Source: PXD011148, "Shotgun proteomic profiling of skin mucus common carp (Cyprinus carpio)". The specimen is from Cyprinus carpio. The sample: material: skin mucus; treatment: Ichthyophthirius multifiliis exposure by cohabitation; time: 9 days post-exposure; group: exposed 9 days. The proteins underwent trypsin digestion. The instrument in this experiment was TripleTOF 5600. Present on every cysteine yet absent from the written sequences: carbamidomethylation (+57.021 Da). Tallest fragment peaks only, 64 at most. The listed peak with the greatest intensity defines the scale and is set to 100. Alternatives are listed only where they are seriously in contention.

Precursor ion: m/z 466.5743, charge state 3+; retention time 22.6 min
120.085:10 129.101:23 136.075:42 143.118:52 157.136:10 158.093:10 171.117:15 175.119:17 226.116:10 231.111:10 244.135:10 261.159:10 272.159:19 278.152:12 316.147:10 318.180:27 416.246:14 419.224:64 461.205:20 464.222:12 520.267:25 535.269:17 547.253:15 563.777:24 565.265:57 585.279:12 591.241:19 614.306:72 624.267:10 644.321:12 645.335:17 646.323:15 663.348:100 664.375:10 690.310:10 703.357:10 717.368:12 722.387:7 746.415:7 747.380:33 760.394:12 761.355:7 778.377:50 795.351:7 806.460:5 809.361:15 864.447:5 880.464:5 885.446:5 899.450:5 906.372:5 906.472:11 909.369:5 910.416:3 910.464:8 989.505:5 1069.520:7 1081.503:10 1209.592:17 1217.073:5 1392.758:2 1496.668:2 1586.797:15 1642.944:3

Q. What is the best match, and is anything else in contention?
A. AVTGYKDPFTGNK
ID confidence: 0.99

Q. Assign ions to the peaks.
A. {"261.16": "y2", "318.18": "y3", "419.22": "y4", "663.35": "y6", "778.38": "y7", "906.47": "y8", "1069.52": "y9", "535.27": "y9²⁺", "563.78": "y10²⁺", "614.31": "y11²⁺", "272.16": "b3", "129.10": "y1-H2O", "645.34": "y6-H2O", "646.32": "y6-NH3", "761.36": "y7-NH3", "1209.59": "y11-H2O", "717.37": "b7-H2O", "143.12": "a2", "461.21": "int(DPFT)", "136.08": "Imm-Y"}

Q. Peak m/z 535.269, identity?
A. That peak, m/z 535.269, is y9²⁺: the last 9 residues (YKDPFTGNK), charge 2+.

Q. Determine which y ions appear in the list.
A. y2, y3, y4, y6, y7, y8, y9, y10 and y11.